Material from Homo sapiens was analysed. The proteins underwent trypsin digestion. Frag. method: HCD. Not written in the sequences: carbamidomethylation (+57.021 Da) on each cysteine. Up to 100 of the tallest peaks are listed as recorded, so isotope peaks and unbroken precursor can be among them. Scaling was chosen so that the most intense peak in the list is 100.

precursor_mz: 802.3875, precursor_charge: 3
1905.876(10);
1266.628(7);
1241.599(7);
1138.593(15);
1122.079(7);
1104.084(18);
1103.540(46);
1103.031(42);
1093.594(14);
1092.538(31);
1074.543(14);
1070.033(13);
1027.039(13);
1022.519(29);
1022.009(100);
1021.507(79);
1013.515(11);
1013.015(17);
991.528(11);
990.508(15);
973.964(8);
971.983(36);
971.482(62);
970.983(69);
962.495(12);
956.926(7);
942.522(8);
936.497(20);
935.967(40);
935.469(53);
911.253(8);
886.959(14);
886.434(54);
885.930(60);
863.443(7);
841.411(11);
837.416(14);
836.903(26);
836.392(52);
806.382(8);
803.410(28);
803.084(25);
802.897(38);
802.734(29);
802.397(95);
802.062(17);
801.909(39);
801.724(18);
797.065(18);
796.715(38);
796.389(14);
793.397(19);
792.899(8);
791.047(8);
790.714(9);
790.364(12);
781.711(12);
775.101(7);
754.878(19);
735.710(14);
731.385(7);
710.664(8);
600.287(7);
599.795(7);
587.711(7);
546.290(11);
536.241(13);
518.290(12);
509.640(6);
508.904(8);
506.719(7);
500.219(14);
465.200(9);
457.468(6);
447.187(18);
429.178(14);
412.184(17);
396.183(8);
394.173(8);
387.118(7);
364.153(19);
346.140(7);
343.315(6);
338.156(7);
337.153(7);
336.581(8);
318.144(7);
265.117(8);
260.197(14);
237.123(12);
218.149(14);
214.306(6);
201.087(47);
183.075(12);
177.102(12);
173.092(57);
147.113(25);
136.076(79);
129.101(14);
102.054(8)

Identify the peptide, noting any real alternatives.
EAYTAVVYHNRSPDFHEEIK, probability 99%

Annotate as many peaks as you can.
- 147.11: y1
- 260.20: y2
- 518.29: y4
- 754.88: y12^2
- 836.39: y13^2
- 885.93: y14^2
- 935.47: y15^2
- 970.98: y16^2
- 1021.51: y17^2
- 1103.03: y18^2
- 201.09: b2
- 364.15: b3
- 465.20: b4
- 536.24: b5
- 129.10: y1-H2O
- 1013.02: y17-NH3^2
- 183.08: b2-H2O
- 346.14: b3-H2O
- 447.19: b4-H2O
- 102.05: a1
- 173.09: a2
- 796.39: precursor-H2O^3
- 796.72: precursor-NH3^3
- 237.12: internal YT-CO
- 265.12: internal YT
- 136.08: immonium Y
- 886.43: y14^2 isotope
- 935.97: y15^2 isotope
- 971.48: y16^2 isotope
- 971.98: y16^2 2nd isotope
- 1013.52: y17-NH3^2 isotope
- 1022.01: y17^2 isotope
- 1022.52: y17^2 2nd isotope
- 1103.54: y18^2 isotope